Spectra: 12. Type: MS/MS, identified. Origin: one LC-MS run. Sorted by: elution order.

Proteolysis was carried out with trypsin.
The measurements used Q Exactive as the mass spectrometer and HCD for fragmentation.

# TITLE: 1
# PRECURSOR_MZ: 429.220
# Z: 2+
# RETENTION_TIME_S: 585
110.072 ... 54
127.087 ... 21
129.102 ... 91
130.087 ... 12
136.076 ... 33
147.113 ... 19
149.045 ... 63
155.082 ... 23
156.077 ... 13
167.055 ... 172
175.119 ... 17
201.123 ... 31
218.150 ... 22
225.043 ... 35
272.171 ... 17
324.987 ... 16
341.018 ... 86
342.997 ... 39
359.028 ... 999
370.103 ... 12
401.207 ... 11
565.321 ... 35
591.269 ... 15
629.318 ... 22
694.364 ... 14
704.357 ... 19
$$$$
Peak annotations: 175.12 (y1+ +R); 629.32 (y5+); 565.32 (y5-CH4SO+); 694.36 (y6-CH4SO+); 201.12 (a2+); 110.07 (immonium H)
Top candidate: VEGIM(ox)HR, probable, 90%
Bond coverage: 2 of 6 | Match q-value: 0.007

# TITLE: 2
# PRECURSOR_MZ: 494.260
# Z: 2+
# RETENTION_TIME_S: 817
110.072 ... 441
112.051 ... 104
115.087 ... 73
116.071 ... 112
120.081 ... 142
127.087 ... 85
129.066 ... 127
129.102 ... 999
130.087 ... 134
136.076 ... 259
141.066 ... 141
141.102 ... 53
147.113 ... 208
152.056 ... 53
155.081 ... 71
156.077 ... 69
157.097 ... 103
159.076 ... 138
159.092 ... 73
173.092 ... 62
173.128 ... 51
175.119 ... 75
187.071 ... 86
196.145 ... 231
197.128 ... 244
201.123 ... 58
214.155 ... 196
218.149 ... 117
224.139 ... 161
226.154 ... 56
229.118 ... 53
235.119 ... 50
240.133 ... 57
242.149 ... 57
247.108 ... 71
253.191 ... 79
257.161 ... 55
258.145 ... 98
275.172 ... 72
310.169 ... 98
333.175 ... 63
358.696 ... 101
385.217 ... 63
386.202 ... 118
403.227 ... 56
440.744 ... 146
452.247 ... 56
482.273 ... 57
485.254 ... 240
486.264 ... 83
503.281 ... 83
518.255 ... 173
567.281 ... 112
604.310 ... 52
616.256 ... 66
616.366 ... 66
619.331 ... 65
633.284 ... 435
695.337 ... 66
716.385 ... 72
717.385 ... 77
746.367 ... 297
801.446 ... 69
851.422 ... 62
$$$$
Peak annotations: 147.11 (y1+ +K); 275.17 (y2+ +Q); 403.23 (y3+ +Q); 518.26 (y4+ +D); 633.28 (y5+ +D); 746.37 (y6+ +I); 242.15 (b2+ +QL); 129.10 (y1-H2O+); 130.09 (y1-NH3+); 257.16 (y2-H2O+); 258.15 (y2-NH3+); 385.22 (y3-H2O+); 386.20 (y3-NH3+); 616.26 (y5-NH3+); 224.14 (b2-H2O+); 452.25 (b4-H2O+); 567.28 (b5-H2O+); 695.34 (b6-H2O+); 214.16 (a2+); 485.25 (precursor-H2O++)
Top candidate: QLIDDQQK, confident, 99%
Bond coverage: 6 of 7 | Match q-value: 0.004

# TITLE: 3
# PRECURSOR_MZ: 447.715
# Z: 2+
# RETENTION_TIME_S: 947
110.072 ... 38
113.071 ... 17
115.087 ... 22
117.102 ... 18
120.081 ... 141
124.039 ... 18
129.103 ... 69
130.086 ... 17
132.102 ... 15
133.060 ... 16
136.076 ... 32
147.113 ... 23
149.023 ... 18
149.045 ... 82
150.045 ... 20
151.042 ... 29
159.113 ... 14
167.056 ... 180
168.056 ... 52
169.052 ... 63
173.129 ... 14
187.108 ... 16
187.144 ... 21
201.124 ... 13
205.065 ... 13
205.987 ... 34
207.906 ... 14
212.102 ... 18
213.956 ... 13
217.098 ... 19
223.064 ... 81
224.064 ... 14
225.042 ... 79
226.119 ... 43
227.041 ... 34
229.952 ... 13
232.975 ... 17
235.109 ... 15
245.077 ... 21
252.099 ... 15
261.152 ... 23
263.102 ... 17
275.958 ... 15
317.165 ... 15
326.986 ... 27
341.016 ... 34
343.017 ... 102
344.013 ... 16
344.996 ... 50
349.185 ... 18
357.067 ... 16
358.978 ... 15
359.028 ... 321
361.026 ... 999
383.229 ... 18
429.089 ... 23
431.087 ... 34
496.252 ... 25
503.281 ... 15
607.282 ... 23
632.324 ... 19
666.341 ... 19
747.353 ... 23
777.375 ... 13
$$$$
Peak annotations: 147.11 (y1+ +K); 261.15 (y2+ +N); 503.28 (y4+ +LE); 632.32 (y5+ +E); 747.35 (y6+ +D); 263.10 (b2+ +FD); 129.10 (y1-H2O+); 130.09 (y1-NH3+); 235.11 (a2+); 120.08 (immonium F)
Top candidate: FDELENK, probable, 90%
Bond coverage: 5 of 6 | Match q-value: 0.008

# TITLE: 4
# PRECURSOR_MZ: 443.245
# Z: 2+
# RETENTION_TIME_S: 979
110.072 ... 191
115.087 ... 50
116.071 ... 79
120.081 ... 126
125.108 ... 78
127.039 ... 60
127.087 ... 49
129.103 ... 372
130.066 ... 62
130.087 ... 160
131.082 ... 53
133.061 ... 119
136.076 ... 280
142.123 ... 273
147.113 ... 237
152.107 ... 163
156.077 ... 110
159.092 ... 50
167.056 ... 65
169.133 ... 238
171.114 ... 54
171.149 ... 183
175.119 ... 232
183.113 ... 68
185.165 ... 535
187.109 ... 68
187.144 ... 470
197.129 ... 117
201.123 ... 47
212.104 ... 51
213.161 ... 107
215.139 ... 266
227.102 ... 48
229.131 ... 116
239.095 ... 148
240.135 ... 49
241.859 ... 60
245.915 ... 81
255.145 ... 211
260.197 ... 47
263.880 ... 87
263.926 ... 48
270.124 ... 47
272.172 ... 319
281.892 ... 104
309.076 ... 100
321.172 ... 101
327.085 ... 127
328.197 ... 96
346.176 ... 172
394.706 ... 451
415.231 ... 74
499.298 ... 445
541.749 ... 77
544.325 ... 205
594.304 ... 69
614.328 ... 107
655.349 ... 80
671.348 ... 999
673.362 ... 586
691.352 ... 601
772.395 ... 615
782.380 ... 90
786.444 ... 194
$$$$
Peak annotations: 175.12 (y1+ +R); 272.17 (y2+ +P); 499.30 (y4+ +NI); 614.33 (y5+ +D); 671.35 (y6+ +G); 772.40 (y7+ +T); 215.14 (b2+ +LT); 255.15 (y2-NH3+); 197.13 (b2-H2O+); 187.14 (a2+)
Top candidate: LTGDNIPR, confident, 99%
Bond coverage: 6 of 7 | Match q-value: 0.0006

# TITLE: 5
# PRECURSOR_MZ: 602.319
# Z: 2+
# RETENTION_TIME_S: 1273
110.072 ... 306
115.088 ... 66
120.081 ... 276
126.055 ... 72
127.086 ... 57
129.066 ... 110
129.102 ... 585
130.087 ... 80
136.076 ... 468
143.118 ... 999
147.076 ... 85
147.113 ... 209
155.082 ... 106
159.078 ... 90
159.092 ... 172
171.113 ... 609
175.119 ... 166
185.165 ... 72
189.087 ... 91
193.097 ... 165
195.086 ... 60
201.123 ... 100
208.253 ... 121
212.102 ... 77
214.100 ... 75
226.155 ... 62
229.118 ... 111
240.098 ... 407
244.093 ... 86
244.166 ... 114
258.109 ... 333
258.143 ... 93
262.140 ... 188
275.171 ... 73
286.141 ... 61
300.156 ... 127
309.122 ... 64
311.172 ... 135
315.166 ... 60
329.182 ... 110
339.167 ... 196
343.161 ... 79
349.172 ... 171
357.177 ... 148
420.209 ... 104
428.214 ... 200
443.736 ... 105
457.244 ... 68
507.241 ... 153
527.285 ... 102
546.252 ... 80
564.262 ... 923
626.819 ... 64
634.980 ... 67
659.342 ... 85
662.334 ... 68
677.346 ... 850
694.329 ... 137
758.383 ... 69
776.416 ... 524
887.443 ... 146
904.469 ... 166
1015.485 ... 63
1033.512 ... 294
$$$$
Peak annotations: 147.11 (y1+ +K); 262.14 (y2+ +D); 349.17 (y3+ +S); 420.21 (y4+ +A); 507.24 (y5+ +S); 564.26 (y6+ +G); 677.35 (y7+ +L); 776.42 (y8+ +V); 904.47 (y9+ +Q); 1033.51 (y10+ +E); 171.11 (b2+ +AV); 300.16 (b3+ +E); 428.21 (b4+ +Q); 527.29 (b5+ +V); 129.10 (y1-H2O+); 130.09 (y1-NH3+); 546.25 (y6-H2O+); 659.34 (y7-H2O+); 887.44 (y9-NH3+); 443.74 (y9-H2O++); 143.12 (a2+); 159.08 (SA internal); 201.12 (VE-CO internal); 229.12 (VE internal); 240.10 (EQ-H2O internal); 258.11 (EQ internal); 258.14 (LGS internal); 329.18 (LGSA internal); 339.17 (VEQ-H2O internal); 357.18 (VEQ internal)
Top candidate: AVEQVLGSASDK, confident, 99%
Bond coverage: 10 of 11 | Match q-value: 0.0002

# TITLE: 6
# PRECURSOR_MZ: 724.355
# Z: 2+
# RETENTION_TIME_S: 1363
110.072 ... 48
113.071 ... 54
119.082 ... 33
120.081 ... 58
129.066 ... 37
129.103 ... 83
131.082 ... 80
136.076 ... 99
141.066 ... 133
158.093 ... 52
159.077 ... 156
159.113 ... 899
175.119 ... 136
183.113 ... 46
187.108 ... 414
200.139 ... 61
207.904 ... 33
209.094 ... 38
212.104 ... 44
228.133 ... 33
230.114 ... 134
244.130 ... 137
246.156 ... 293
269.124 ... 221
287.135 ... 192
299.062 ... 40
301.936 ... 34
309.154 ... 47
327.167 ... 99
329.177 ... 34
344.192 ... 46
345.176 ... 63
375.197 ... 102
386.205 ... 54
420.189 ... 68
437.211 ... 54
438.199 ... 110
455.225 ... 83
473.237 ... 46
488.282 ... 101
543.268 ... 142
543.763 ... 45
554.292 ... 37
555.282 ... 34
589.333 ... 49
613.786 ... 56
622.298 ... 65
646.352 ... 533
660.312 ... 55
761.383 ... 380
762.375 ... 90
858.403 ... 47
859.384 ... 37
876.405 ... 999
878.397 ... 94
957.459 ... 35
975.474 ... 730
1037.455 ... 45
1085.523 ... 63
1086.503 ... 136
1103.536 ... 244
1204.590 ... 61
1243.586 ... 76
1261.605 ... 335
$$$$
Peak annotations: 175.12 (y1+ +R); 246.16 (y2+ +A); 375.20 (y3+ +E); 488.28 (y4+ +L); 589.33 (y5+ +T); 646.35 (y6+ +G); 761.38 (y7+ +D); 876.41 (y8+ +D); 975.47 (y9+ +V); 1103.54 (y10+ +Q); 1204.59 (y11+ +T); 1261.61 (y12+ +G); 187.11 (b2+ +SV); 244.13 (b3+ +G); 345.18 (b4+ +T); 473.24 (b5+ +Q); 859.38 (b9+); 158.09 (y1-NH3+); 858.40 (y8-H2O+); 957.46 (y9-H2O+); 1085.52 (y10-H2O+); 1086.50 (y10-NH3+); 543.27 (y10-H2O++); 543.76 (y10-NH3++); 1243.59 (y12-H2O+); 622.30 (y12-H2O++); 327.17 (b4-H2O+); 455.23 (b5-H2O+); 554.29 (b6-H2O+); 555.28 (b6-NH3+); 159.11 (a2+); 131.08 (GT-CO internal); 141.07 (GT-H2O internal); 159.08 (GT internal); 200.14 (QV-CO internal); 212.10 (TQ-H2O internal); 228.13 (QV internal); 230.11 (TQ internal); 269.12 (GTQ-H2O internal); 287.14 (GTQ internal); 386.21 (VGTQ internal)
Top candidate: SVGTQVDDGTLEAR, confident, 99%
Bond coverage: 12 of 13 | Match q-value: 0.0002

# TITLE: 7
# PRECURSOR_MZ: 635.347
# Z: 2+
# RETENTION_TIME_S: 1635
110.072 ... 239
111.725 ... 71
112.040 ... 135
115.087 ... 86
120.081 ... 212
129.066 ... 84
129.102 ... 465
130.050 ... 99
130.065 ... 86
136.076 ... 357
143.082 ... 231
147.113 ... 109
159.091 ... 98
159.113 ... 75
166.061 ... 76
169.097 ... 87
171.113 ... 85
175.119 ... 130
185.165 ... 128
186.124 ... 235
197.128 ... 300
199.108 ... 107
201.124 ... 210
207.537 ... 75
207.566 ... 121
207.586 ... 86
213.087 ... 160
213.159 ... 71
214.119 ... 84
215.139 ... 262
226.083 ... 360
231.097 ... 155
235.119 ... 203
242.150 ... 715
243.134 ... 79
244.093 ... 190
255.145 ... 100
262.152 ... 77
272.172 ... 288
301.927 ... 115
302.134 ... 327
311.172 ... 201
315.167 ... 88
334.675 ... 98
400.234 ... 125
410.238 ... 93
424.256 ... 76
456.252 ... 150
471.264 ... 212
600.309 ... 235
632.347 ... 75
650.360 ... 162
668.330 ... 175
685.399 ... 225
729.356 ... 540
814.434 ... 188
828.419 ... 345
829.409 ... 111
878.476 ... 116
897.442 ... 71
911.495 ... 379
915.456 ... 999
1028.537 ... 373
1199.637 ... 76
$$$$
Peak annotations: 175.12 (y1+ +R); 272.17 (y2+ +P); 400.23 (y3+ +Q); 471.26 (y4+ +A); 600.31 (y5+ +E); 729.36 (y6+ +E); 828.42 (y7+ +V); 915.46 (y8+ +S); 1028.54 (y9+ +L); 143.08 (b2+ +AA); 242.15 (b3+ +V); 255.15 (y2-NH3+); 897.44 (y8-H2O+); 424.26 (b5-H2O+); 115.09 (a2+)
Top candidate: AAVLSVEEAQPR, confident, 99%
Bond coverage: 10 of 11 | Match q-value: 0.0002

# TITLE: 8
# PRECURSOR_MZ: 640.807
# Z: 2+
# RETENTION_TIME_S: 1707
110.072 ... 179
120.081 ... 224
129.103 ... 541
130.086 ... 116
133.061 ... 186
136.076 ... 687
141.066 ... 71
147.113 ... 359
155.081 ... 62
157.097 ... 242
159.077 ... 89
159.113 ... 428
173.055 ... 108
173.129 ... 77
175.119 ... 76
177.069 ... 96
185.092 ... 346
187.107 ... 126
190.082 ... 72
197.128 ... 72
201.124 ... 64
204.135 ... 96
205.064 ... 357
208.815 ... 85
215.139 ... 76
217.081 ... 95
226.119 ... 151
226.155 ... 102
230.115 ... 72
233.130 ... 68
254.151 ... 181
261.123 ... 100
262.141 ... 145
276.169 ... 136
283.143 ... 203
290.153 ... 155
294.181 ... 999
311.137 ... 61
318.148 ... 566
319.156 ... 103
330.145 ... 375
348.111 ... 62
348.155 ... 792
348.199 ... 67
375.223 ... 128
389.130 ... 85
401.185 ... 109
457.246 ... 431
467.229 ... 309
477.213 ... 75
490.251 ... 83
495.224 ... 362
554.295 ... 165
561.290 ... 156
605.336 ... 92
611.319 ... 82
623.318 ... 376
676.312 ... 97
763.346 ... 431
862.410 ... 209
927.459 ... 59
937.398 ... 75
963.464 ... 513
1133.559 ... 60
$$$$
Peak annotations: 147.11 (y1+ +K); 262.14 (y2+ +D); 375.22 (y3+ +L); 490.25 (y4+ +D); 561.29 (y5+ +A); 676.31 (y6+ +D); 763.35 (y7+ +S); 862.41 (y8+ +V); 963.46 (y9+ +T); 1133.56 (y11+ +GI); 205.06 (b2+ +M(ox)G); 318.15 (b3+ +I); 129.10 (y1-H2O+); 130.09 (y1-NH3+); 330.15 (y6-NH3++); 141.07 (b2-CH4SO+); 254.15 (b3-CH4SO+); 401.19 (b4-H2O+); 177.07 (a2+); 290.15 (a3+); 389.13 (SDAD internal)
Top candidate: M(ox)GITVSDADLDK, confident, 99%
Bond coverage: 11 of 11 | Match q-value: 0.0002

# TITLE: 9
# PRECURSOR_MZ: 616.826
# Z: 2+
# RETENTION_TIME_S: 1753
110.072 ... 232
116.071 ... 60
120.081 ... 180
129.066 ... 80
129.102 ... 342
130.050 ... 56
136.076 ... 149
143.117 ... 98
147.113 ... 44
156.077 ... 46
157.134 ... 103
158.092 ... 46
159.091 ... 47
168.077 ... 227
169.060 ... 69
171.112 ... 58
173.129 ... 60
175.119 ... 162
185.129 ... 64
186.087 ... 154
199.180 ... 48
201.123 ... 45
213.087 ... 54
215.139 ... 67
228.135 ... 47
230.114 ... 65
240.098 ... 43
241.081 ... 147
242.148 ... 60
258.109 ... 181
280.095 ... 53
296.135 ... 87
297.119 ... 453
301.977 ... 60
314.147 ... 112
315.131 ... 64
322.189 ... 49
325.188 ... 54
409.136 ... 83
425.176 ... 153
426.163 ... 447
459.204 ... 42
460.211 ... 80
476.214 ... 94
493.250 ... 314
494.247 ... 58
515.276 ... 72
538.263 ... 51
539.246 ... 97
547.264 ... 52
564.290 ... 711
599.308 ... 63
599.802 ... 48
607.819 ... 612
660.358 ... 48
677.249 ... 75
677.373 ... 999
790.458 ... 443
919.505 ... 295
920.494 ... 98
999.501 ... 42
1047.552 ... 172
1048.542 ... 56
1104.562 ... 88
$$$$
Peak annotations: 175.12 (y1+ +R); 322.19 (y2+ +F); 493.25 (y4+ +GN); 564.29 (y5+ +A); 677.37 (y6+ +I); 790.46 (y7+ +I); 919.51 (y8+ +E); 1047.55 (y9+ +Q); 186.09 (b2+ +QG); 314.15 (b3+ +Q); 547.26 (y5-NH3+); 515.28 (y9-H2O++); 168.08 (b2-H2O+); 169.06 (b2-NH3+); 296.14 (b3-H2O+); 297.12 (b3-NH3+); 425.18 (b4-H2O+); 426.16 (b4-NH3+); 538.26 (b5-H2O+); 539.25 (b5-NH3+); 158.09 (a2+); 607.82 (precursor-H2O++); 129.07 (AG internal); 157.13 (IA-CO internal); 185.13 (IA internal); 230.11 (QE-CO internal); 240.10 (QE-H2O internal); 242.15 (IAG internal); 258.11 (QE internal); 315.13 (GQE internal); 120.08 (immonium F)
Top candidate: QGQEIIAGNFR, confident, 99%
Bond coverage: 8 of 10 | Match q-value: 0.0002

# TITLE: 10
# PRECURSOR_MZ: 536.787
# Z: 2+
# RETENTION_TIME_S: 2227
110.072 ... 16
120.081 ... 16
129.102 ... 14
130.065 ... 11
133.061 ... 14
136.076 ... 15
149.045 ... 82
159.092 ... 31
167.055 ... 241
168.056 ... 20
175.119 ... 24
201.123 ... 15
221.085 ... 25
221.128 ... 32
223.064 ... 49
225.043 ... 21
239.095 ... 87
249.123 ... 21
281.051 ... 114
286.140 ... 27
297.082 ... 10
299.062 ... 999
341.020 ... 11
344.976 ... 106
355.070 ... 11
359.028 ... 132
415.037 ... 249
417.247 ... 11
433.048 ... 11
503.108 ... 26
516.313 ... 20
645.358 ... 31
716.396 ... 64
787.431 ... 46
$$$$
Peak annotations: 175.12 (y1+ +R); 417.25 (y3+ +LE); 516.31 (y4+ +V); 645.36 (y5+ +E); 716.40 (y6+ +A); 787.43 (y7+ +A); 286.14 (b3+ +GDL)
Top candidate: GDLAAEVLER, probable, 90%
Bond coverage: 6 of 9 | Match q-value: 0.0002

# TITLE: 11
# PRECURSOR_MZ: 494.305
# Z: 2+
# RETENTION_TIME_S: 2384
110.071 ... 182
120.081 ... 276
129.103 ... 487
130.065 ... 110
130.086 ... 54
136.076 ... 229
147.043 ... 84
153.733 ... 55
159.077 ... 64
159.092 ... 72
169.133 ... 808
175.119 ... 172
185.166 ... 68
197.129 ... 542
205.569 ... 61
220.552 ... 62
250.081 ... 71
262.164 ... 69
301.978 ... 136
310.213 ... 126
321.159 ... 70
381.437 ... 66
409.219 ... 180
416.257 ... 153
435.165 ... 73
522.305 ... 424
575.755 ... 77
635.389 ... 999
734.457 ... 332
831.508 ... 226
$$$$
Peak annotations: 175.12 (y1+ +R); 409.22 (y3+ +AY); 522.31 (y4+ +I); 635.39 (y5+ +I); 734.46 (y6+ +V); 831.51 (y7+ +P); 416.26 (y7++); 321.16 (y2-NH3+); 129.10 (a2+); 169.13 (VP-CO internal); 197.13 (VP internal); 310.21 (PVI internal); 136.08 (immonium Y)
Top candidate: GVPVIIAYR, confident, 99%
Bond coverage: 6 of 8 | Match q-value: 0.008

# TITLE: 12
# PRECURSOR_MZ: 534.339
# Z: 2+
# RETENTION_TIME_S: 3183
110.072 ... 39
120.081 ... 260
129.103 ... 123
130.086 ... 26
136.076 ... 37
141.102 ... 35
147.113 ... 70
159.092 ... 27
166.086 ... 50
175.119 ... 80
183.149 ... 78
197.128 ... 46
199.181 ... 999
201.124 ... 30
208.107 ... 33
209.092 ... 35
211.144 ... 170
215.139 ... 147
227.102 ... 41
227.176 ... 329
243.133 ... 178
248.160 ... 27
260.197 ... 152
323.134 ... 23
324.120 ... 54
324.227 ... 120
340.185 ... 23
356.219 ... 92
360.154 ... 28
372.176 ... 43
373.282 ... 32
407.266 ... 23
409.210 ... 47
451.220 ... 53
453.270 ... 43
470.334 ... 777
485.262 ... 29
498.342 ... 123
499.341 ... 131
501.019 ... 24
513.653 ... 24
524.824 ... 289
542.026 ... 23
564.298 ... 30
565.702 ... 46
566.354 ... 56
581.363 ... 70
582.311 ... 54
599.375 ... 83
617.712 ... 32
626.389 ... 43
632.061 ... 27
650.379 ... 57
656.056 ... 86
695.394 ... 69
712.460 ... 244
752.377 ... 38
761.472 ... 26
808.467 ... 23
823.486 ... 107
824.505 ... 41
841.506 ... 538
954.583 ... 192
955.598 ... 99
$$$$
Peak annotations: 147.11 (y1+ +K); 260.20 (y2+ +L); 373.28 (y3+ +L); 470.33 (y4+ +P); 599.38 (y5+ +E); 712.46 (y6+ +L); 841.51 (y7+ +E); 954.58 (y8+ +L); 227.18 (b2+ +IL); 356.22 (b3+ +E); 695.39 (b6+ +LEP); 129.10 (y1-H2O+); 130.09 (y1-NH3+); 581.36 (y5-H2O+); 823.49 (y7-H2O+); 199.18 (a2+); 183.15 (PL-CO internal); 209.09 (EP-H2O internal); 211.14 (PL internal); 215.14 (LE-CO internal); 227.10 (EP internal); 243.13 (LE internal); 324.23 (PLL internal); 340.19 (LEP internal); 372.18 (ELE internal); 453.27 (LEPL internal); 485.26 (LELE internal)
Top candidate: ILELEPLLK, confident, 99%
Bond coverage: 8 of 8 | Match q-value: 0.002